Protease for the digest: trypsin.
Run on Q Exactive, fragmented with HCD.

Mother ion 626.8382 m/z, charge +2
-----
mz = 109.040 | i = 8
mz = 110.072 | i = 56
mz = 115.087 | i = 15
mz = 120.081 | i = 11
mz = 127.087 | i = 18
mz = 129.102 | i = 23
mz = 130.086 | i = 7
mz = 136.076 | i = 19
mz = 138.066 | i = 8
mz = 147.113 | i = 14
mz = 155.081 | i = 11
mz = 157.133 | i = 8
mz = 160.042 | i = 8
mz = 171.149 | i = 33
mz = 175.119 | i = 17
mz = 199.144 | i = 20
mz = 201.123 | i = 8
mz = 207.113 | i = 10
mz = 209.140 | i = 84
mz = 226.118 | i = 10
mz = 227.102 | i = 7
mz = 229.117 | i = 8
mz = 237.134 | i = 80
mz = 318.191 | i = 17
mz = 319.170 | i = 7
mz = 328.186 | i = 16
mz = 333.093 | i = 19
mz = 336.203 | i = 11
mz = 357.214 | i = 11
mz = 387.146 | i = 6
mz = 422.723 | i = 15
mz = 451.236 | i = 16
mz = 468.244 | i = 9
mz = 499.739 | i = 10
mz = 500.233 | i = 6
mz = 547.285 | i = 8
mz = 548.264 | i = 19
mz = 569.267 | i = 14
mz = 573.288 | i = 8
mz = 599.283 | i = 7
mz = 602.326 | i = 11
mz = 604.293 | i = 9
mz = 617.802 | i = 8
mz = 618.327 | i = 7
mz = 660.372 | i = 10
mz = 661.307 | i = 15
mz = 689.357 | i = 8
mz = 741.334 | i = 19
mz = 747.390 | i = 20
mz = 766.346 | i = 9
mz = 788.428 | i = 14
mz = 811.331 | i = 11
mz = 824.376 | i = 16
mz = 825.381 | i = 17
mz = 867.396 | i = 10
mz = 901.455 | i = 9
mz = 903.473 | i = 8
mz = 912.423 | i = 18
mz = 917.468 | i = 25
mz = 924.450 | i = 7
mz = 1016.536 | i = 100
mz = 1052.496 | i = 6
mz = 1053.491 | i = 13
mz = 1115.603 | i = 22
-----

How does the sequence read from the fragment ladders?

Precursor record: m/z 626.8382 | charge 2+ | neutral mass 1251.662 Da.

y series, reading in from the C-terminus, initial value water plus a proton (19.018):
y1 175.119: +156.101 = R
y3 319.170: +144.051 = tentatively G + S, order unknown
y5 547.285: +228.115 = tentatively D + L/I, or E + V, order unknown
y6 660.372: +113.087 = L/I
y7 788.428: +128.056 = Q
y8 917.468: +129.040 = E
y9 1016.536: +99.068 = V
y10 1115.603: +99.067 = V
From the last y ion up to MH+: 137.07 = H

b ladder as read from the N-terminus, with a proton (1.007) as the base:
b2 237.134: +236.127 = tentatively H + V, order unknown
b3 336.203: +99.069 = V

What the steps support is HVVEQL<gap 228.115><gap 144.051>R; they leave the rest open. I and L are not distinguished.

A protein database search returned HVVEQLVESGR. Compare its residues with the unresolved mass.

228.115: VE, 228.111 by calculation
144.051: SG, 144.053 by calculation
Its calculated mass is 1251.657 Da, and the precursor gives 1251.662.

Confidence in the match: 0.99
Marked peaks: 175.12 [y_1]; 319.17 [y_3]; 547.29 [y_5]; 660.37 [y_6]; 788.43 [y_7]; 917.47 [y_8]; 1016.54 [y_9]; 1115.60 [y_10]; 237.13 [b_2]; 336.20 [b_3]; 318.19 [b_3-18]; 689.36 [b_6-17]; 209.14 [a_2]; 618.33 [parent-17(2+)]; 201.12 [int(VE-28)]; 229.12 [int(VE)]; 110.07 [H immonium]
Further peaks fit a co-eluting peptide: VVEVYGPESSGK, charge 2, m/z 625.82; its peaks: 147.11 [y_1]; 199.14 [b_2]; 328.19 [b_3]; 604.29 [y_6]; 824.38 [y_8]; 1052.50 [y_10]